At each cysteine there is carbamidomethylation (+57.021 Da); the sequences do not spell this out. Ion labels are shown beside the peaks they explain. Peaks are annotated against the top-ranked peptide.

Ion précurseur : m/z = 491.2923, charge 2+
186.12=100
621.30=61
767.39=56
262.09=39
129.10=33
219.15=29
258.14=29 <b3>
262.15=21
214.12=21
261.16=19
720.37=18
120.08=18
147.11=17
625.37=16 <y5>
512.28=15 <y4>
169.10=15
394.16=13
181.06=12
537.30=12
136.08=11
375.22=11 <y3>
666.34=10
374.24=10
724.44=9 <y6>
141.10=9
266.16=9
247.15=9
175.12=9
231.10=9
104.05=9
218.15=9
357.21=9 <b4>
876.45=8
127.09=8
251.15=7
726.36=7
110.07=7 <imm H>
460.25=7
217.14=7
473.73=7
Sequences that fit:
- SGLVIHKLD	high, 90%
Elemental formula: C44H76N12O13
Backbone bonds with an ion: 4 of 8
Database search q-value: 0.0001
Residues whose order the peaks leave open: S1-L3, K7-D9
Likely interfering peptide: NVTEYLNK (2+), giving y1 147.11, b2 214.12, y2 261.16, y3 374.24, y4 537.30, y5 666.34, y6 767.39

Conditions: The protease used was trypsin. Instrument: Orbitrap Exploris 480; fragmentation: HCD.